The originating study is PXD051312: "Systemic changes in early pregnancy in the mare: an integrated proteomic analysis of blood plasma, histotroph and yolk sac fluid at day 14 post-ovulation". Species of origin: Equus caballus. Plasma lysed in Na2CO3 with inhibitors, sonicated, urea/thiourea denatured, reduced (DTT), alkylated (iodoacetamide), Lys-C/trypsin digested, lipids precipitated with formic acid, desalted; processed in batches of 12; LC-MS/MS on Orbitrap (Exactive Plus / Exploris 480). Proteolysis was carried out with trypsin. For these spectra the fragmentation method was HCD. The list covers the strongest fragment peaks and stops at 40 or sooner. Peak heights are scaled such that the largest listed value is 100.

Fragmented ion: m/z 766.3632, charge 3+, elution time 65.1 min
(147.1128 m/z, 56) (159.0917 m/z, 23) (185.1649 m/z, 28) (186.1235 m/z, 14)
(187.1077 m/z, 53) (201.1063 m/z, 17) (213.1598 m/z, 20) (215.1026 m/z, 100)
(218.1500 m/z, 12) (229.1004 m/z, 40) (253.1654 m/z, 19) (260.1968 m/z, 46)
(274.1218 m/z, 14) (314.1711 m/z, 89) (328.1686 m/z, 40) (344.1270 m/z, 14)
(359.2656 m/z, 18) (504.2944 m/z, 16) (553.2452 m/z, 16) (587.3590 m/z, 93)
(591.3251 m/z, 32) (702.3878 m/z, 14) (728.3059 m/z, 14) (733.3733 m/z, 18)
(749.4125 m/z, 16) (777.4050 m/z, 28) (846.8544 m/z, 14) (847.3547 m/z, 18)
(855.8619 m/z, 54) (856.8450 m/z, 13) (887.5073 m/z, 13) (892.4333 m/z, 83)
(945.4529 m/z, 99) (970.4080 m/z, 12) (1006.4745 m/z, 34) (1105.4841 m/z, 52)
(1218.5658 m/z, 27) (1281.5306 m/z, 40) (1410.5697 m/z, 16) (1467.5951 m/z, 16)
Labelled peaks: 147.1128 = y1, 159.0917 = immonium W, 185.1649 = internal VL-CO, 186.1235 = internal GK, 201.1063 = internal PM-CO, 213.1598 = internal VL, 229.1004 = internal PM, 253.1654 = b2-NH3, 260.1968 = y2, 328.1686 = internal PMV, 344.1270 = internal DPM, 359.2656 = y3, 504.2944 = b4, 587.3590 = y5, 591.3251 = b5, 702.3878 = y6, 749.4125 = a6, 777.4050 = b6, 846.8544 = b14-H2O²⁺, 847.3547 = b14-NH3²⁺, 855.8619 = b14²⁺, 887.5073 = y8, 892.4333 = b7, 1006.4745 = b8, 1281.5306 = b10, 1410.5697 = b11, 1467.5951 = b12
Putative peptide: LRSFSWDNC(cam)DEGKDPMVLK [high]
Modifications: carbamidomethylation on C9 | Monoisotopic mass: 2296.0616 Da | Precursor error: +2.7 ppm | Intensity explained: 61% | Species: Equus caballus | Precursor neutral mass: 2296.068 Da
Further peaks fit a co-eluting peptide: DVVIC(cam)PDASLEDAK, 2+, precursor 766.37. Ions: 215.1026 = b2, 218.1500 = y2, 314.1711 = b3, 733.3733 = y7, 945.4529 = y9, 1105.4841 = y10, 1218.5658 = y11